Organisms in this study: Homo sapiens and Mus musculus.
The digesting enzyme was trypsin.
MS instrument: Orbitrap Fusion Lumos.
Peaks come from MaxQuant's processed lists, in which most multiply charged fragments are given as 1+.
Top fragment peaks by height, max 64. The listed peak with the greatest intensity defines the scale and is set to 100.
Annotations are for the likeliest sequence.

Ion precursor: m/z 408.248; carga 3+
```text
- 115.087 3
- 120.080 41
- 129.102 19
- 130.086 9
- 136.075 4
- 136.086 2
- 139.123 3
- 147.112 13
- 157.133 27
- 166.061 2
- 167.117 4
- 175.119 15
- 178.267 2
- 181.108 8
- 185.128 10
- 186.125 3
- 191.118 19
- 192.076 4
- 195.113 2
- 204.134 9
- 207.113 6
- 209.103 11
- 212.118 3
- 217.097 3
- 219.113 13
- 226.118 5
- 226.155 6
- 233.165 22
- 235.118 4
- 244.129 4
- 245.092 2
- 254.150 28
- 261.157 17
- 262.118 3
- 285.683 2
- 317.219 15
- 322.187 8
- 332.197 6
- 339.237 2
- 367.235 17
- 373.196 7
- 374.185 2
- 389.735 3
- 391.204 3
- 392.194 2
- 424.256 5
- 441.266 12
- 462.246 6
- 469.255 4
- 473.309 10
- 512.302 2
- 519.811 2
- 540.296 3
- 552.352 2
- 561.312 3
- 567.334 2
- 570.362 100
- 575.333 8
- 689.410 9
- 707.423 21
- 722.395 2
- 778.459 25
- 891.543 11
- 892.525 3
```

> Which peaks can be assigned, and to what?
147.112: y1, 204.134: y2, 317.219: y3, 473.309: y4, 570.362: y5, 285.683: y5(2+), 707.423: y6, 778.459: y7, 389.735: y7(2+), 891.543: y8, 519.811: y9(2+), 185.128: b2, 332.197: b3, 129.102: y1-18, 130.086: y1-17, 186.125: y2-18, 167.117: b2-18, 157.133: a2, 181.108: internal AH-28, 191.118: internal AF-28, 209.103: internal AH, 219.113: internal AF, 226.155: internal PK[Formyl]-28, 235.118: internal HP, 254.150: internal PK[Formyl], 322.187: internal IAH, 367.235: internal PK[Formyl]L, 424.256: internal PK[Formyl]LG, 462.246: internal AHPK[Formyl], 469.255: internal FIAH, 120.080: imm. F

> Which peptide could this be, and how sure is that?
- LAFIAHPK[Formyl]LGK (confidence 0.90)

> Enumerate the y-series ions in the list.
y1, y2, y3, y4, y5, y6, y7, y8 and y9.

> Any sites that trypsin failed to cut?
Count: 0.

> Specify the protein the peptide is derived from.
Large ribosomal subunit protein eL29 (Rpl29, P47915, Mus musculus), residues 94 to 104 (other genes whose proteins hold it: 1).